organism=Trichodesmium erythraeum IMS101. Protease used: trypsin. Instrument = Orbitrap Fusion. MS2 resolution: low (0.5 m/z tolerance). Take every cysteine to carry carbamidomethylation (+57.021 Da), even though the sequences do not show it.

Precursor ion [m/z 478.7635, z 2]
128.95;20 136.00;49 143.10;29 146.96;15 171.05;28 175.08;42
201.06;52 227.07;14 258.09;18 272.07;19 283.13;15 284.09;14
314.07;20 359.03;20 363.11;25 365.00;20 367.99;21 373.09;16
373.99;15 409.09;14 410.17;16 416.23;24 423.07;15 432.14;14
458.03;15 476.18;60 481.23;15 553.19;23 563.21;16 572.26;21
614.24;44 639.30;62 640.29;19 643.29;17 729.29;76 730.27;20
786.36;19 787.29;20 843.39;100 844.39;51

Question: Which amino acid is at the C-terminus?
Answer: R = arginine.

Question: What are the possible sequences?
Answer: {"IGFYLTSR": "high"}

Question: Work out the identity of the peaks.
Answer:
- 136.00: immonium Y
- 143.10: a2
- 171.05: b2
- 175.08: y1
- 363.11: y3
- 476.18: y4
- 481.23: b4
- 639.30: y5
- 640.29: y5 isotope
- 786.36: y6
- 843.39: y7
- 844.39: y7 isotope

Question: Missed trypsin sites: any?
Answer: Missed cleavages: none.

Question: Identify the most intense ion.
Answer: The peak at m/z 843.39 is the ion y7, which here means the last 7 residues (GFYLTSR), charge 1+.

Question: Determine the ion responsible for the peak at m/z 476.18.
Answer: Peak at m/z 476.18, assigned y4: the last 4 residues (LTSR), charge 1+.

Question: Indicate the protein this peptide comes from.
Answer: Oxidoreductase alpha (Molybdopterin) subunit (Tery_0404, Q119F5), residues 154 to 161.